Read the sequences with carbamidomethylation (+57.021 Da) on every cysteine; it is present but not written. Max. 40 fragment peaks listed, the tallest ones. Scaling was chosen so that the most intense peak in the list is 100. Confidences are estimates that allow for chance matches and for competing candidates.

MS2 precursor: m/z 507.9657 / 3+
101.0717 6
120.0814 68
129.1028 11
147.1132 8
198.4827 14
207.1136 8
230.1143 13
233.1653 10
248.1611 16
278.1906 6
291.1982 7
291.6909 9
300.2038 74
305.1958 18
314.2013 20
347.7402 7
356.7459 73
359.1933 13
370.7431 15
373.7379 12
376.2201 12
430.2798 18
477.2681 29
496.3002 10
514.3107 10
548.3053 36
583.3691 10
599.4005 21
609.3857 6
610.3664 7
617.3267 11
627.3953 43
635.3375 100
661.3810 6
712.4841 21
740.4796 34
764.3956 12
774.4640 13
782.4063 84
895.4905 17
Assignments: 101.0717 [Q immonium], 120.0814 [F immonium], 129.1028 [y(1)-H2O], 147.1132 [y(1)], 230.1143 [internal QT], 248.1611 [y(2)], 305.1958 [b(5)-H2O++], 314.2013 [b(5)++], 359.1933 [y(3)-NH3], 370.7431 [b(6)++], 376.2201 [y(3)], 477.2681 [y(4)], 496.3002 [b(4)-H2O], 514.3107 [b(4)], 548.3053 [y(5)], 599.4005 [a(5)], 609.3857 [b(5)-H2O], 610.3664 [b(5)-NH3], 617.3267 [y(6)-H2O], 627.3953 [b(5)], 635.3375 [y(6)], 712.4841 [a(6)], 740.4796 [b(6)], 764.3956 [y(7)-H2O], 782.4063 [y(7)], 895.4905 [y(8)]
Likeliest peptide: KRQTLLFSATQTK - near certain, 99%
Chemical formula: C67H116N20O20; Protein: Probable ATP-dependent RNA helicase DDX10 (DDX10, Q13206); Residues: 246-258

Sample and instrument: The sample under study is from Homo sapiens. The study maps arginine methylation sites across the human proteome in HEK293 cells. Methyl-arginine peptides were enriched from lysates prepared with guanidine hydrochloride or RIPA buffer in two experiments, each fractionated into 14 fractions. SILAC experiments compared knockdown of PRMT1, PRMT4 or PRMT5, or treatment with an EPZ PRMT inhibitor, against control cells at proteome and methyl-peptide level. Recorded for this sample: strain: HEK293; material: cells; fraction: 14. Digestion was done with trypsin. How were the ions fragmented? By HCD.